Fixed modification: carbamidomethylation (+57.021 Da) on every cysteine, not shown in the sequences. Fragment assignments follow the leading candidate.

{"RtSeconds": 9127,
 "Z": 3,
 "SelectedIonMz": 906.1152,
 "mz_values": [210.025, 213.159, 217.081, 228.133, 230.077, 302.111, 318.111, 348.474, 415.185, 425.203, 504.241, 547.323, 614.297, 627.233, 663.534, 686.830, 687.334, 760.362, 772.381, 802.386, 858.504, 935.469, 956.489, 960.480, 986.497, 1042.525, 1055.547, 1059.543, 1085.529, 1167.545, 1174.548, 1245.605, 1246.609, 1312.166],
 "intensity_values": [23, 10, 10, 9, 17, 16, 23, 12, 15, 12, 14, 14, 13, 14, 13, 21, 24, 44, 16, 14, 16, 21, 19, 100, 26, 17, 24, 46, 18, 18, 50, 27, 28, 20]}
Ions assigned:
y4: 504.241
y6: 760.362
y8: 960.480
y9: 1059.543
y10: 1174.548
y11: 1245.605
b2: 302.111
b6: 614.297
b9: 956.489
b10: 1055.547
b13²⁺: 686.830
y9-NH3: 1042.525
MAD internal: 318.111
b13²⁺ iso1: 687.334
y11 iso1: 1246.609
Suggested sequence: WDIAGAKDVVMADVADVSIQQAEER 90%
Modified residues: none | Cleavages seen: 11 of 24 | Source protein: mRNA cap guanine-N(7) methyltransferase (tag-72, Q9XVS1) | Observed mass: 2715.324 Da

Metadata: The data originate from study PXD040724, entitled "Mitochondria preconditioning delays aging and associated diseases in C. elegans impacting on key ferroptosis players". The sample was prepared from Caenorhabditis elegans. Conditions of this sample: material: whole worms; extract: tryptic digest of worm lysate. The digest was prepared with trypsin. The instrument was Q Exactive.